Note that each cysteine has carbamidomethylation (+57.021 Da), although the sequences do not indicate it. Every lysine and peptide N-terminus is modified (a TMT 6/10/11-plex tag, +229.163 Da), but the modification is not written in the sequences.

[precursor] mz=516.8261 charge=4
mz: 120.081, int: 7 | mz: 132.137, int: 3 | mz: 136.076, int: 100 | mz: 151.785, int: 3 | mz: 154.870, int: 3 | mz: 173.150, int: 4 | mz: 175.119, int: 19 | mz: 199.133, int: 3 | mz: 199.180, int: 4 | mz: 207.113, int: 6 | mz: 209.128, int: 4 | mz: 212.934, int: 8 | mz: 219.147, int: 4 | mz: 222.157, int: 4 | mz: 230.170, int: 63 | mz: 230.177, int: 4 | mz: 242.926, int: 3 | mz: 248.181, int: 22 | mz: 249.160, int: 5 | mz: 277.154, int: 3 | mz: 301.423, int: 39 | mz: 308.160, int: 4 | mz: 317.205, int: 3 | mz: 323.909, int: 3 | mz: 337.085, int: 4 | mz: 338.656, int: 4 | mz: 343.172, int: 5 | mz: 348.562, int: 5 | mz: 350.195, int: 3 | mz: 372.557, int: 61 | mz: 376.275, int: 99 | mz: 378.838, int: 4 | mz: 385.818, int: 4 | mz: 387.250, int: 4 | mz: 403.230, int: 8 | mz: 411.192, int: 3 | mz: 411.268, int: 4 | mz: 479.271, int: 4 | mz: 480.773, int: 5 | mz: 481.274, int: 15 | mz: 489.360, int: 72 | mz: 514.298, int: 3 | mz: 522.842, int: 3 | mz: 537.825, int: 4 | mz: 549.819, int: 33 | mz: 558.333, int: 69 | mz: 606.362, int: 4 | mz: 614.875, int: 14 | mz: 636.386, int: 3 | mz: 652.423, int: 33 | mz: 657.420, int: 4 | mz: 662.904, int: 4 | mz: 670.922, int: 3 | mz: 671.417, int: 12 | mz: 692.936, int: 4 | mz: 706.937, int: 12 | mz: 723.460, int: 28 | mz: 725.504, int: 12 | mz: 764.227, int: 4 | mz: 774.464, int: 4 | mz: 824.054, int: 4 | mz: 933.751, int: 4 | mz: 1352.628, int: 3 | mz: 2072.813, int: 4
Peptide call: KGERADLIAYLK (confidence 99%)
Monoisotopic mass: 2063.2711 Da; Precursor mass error: +2.0 ppm; Matched intensity: 70%; Cleavages seen: 7 of 11; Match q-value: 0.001; Source protein: Cytochrome c, somatic (Cycs, P62897); Observed mass: 2063.275 Da; Order not fixed by the main ion series: K1-E3, R4-D6
Fragment annotation: immonium Y (136.076), y1 (376.275), y2 (489.360), b6 2+ (558.333), whole tag (230.170), b6 3+ (372.557), b6-NH3 2+ (549.819), y3 (652.423), y4 (723.460), b7 2+ (614.875), b9 2+ (706.937), b8 2+ (671.417), internal-YL-CO (249.160), internal-GER (343.172), b7-NH3 2+ (606.362), b3 2+ (387.250), b8-NH3 2+ (662.904), internal-YL (277.154)

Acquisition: The sample under study is from Mus musculus. Recorded for this sample: run type: fraction series; material: hippocampus; time: 12 months of age; extract: RIPA-insoluble fraction (8 M urea, 2% SDS); tmt mix: wild type and N40K transgenic; fraction: 25. The protease here was trypsin. How were the spectra acquired? On Q Exactive HF, using HCD.